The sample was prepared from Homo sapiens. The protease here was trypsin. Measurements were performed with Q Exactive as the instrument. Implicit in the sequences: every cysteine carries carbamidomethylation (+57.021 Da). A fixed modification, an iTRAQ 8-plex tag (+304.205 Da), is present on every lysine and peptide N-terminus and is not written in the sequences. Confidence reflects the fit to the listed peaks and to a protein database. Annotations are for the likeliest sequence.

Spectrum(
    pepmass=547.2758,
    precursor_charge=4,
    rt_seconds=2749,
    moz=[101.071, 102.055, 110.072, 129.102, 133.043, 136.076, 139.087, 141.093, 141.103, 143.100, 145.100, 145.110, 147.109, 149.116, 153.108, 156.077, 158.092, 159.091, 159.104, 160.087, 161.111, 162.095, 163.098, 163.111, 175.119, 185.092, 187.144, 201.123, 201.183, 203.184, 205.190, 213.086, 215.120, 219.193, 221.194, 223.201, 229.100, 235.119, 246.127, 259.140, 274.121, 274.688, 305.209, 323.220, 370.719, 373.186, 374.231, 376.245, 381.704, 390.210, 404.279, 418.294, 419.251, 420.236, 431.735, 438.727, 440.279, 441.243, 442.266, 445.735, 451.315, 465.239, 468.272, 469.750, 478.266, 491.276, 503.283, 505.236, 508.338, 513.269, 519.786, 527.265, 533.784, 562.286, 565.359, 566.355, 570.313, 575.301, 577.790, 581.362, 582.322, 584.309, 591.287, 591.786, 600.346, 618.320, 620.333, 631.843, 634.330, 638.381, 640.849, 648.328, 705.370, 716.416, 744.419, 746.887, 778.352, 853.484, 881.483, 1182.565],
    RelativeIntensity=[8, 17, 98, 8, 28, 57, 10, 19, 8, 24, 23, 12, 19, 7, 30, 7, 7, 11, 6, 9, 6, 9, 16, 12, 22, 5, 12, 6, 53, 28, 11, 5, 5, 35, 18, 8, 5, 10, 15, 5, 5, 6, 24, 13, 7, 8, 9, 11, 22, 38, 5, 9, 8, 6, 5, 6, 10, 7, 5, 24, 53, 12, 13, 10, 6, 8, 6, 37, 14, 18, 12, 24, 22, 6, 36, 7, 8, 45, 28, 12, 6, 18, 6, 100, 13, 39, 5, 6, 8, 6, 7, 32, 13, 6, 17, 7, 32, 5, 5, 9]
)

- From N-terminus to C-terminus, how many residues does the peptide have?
  Its length is 15 residues.

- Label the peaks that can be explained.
  101.071 is immonium Q | 102.055 is immonium E | 133.043 is immonium C(cam) | 136.076 is immonium Y | 158.092 is y1-NH3 | 175.119 is y1 | 259.140 is y2-NH3 | 373.186 is y3-NH3 | 376.245 is b1 | 381.704 is b4 2+ | 390.210 is y3 | 445.735 is b5 2+ | 491.276 is b2 | 505.236 is y4 | 527.265 is b6 2+ | 591.786 is b7 2+ | 618.320 is y5 | 648.328 is b8 2+ | 778.352 is y6 | 1182.565 is b7

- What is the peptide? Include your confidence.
  ADRDQYELLCLDNTR [99%]

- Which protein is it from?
  Serotransferrin (TF, P02787), residues 237 to 251.

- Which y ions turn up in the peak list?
  y1, y3, y4, y5 and y6.

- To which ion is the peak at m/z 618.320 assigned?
  At m/z 618.320 the ion is y5, which denotes the last 5 residues (LDNTR), charge 1+.

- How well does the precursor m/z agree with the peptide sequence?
  The theoretical m/z is 547.2758, which gives an error of 0.0 ppm.